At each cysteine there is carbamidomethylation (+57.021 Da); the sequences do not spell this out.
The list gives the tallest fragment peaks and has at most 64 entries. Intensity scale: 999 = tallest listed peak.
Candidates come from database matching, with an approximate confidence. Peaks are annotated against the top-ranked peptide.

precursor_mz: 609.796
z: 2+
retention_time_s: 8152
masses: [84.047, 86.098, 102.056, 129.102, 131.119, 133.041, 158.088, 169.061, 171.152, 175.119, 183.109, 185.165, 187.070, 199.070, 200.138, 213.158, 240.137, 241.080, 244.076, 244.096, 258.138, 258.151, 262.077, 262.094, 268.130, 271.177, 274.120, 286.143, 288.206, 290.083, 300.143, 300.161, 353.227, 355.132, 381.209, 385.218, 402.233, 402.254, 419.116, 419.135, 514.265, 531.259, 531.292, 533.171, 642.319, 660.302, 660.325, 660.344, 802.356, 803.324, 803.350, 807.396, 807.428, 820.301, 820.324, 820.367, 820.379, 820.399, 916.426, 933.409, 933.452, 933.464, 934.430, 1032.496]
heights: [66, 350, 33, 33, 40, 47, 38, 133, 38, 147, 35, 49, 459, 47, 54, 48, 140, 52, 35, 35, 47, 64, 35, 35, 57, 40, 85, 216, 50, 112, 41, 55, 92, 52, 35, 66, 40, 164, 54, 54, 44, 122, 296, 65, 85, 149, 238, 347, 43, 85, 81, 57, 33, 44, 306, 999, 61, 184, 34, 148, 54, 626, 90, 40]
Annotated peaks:
y1 +R: 175.12
y2 +L: 288.21
y3 +N: 402.25
y4 +E: 531.29
y5 +E: 660.33
y6 +C: 820.37
y7 +L: 933.45
y8 +V: 1032.50
b2 +EG: 187.07
b3 +V: 286.14
y1-NH3: 158.09
y2-NH3: 271.18
y3-NH3: 385.22
y4-NH3: 514.27
y5-H2O: 642.32
y6-H2O: 802.36
y6-NH3: 803.32
y7-NH3: 916.43
b2-H2O: 169.06
b3-H2O: 268.13
b4-H2O: 381.21
a1: 102.06
a3: 258.15
internal-VL-CO: 185.17
internal-VL: 213.16
internal-EN: 244.10
internal-LC: 274.12
internal-CE: 290.08
internal-CEEN: 533.17
Imm-E-H2O: 84.05
Imm-L/I: 86.10
Imm-C(cam): 133.04
Peptide call: EGVLCEENLR
Conf.: 99%
Elemental formula: C49H83N15O19S
Theoretical neutral mass: 1217.5710 Da
Cleavages seen: 8 of 9
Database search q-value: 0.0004

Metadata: Sample organism: Xenopus laevis. Proteins were digested with trypsin.